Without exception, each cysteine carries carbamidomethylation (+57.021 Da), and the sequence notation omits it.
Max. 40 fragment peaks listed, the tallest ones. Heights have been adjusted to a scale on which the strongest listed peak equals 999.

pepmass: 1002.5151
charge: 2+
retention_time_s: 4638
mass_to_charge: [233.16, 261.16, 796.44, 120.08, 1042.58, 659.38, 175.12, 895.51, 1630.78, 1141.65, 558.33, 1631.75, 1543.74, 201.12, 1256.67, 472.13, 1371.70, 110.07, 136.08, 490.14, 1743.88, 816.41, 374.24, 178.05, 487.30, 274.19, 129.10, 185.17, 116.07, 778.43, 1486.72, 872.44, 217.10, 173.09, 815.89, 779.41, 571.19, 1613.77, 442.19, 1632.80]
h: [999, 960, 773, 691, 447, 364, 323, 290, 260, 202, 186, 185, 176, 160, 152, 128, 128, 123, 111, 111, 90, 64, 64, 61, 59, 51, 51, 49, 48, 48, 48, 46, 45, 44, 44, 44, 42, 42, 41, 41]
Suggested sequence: FLLSGDDDVFVHTANVVR, probability 0.99
Modifications: none; Precursor error: +2.2 ppm; Bond coverage: 16 of 17; Protein: Acetylgalactosaminyl-O-glycosyl-glycoprotein beta-1,3-N-acetylglucosaminyltransferase (B3GNT6, Q6ZMB0); Position in protein: 217-234; Order taken from the database: F1-L2
Explained peaks:
imm H 110.07
imm F 120.08
internal TA 173.09
y1 175.12
internal LS 201.12
a2 233.16
b2 261.16
y2 274.19
b3 374.24
y4 487.30
y5 558.33
y6 659.38
y7-H2O 778.43
y7-NH3 779.41
y7 796.44
y15++ 815.89
y16++ 872.44
y8 895.51
y9 1042.58
y10 1141.65
y11 1256.67
y12 1371.70
y13 1486.72
y14 1543.74
b15-H2O 1613.77
y15 1630.78
b15 1631.75
y16 1743.88

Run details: The sample was prepared from Homo sapiens. The sample: material: colon tissue; method: LC-MS/MS, Q Exactive HF. The proteins were cleaved with trypsin. The spectra were recorded with HCD fragmentation.